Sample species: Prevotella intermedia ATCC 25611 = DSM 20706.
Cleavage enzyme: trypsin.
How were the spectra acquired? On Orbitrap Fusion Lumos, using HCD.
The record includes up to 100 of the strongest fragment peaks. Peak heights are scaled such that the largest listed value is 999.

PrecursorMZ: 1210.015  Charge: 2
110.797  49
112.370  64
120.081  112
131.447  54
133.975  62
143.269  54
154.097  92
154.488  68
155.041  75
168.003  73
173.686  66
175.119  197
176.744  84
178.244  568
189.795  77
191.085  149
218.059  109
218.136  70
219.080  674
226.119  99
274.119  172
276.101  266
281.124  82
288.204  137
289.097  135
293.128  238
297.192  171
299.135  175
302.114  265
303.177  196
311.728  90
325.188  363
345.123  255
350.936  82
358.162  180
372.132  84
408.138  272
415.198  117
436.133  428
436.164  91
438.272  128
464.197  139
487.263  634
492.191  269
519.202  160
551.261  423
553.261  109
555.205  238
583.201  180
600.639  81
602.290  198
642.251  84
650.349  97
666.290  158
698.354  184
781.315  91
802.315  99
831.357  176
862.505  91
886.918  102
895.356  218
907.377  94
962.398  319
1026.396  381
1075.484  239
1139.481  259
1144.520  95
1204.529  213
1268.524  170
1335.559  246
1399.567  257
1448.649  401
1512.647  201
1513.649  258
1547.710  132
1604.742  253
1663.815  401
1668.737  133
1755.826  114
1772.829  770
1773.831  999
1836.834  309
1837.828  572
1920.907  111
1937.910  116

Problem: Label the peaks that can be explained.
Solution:
immonium F: 120.081
y1: 175.119
a2: 191.085
b2: 219.080
PAG internal: 226.119
b3: 276.101
AGC(cam) internal: 289.097
PAGV internal: 325.188
b4-CH4SO: 372.132
a4: 408.138
b4: 436.133
AGC(cam)F internal: 436.164
PAGVL internal: 438.272
y5-CH4SO: 487.263
b5-CH4SO: 519.202
y5: 551.261
a5: 555.205
b5: 583.201
y6-CH4SO: 602.290
y6: 666.290
y7: 781.315
y8-CH4SO: 831.357
y8: 895.356
b9: 907.377
y9-CH4SO: 962.398
y9: 1026.396
y10-CH4SO: 1075.484
y10: 1139.481
y11-CH4SO: 1204.529
y11: 1268.524
y12-CH4SO: 1335.559
y12: 1399.567
y13-CH4SO: 1448.649
y13: 1512.647
y13 M+1: 1513.649
y14-CH4SO: 1547.710
y15-CH4SO: 1604.742
y15: 1668.737
y17-CH4SO: 1772.829
y17-CH4SO M+1: 1773.831
y17: 1836.834
y17 M+1: 1837.828

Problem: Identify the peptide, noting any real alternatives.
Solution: M(ox)AGC(cam)FPAGVLMEIMNDDGTM(ox)AR [confident, 99%]

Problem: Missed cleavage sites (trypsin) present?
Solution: It has none.

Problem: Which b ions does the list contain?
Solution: b2, b3, b4, b5 and b9.

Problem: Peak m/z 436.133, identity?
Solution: m/z 436.133 is identified as b4, representing the first 4 residues (MAGC), charge 1+.

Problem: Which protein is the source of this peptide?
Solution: Riboflavin biosynthesis protein RibBA (ribBA, A0A2A6EET6), residues 156 to 177.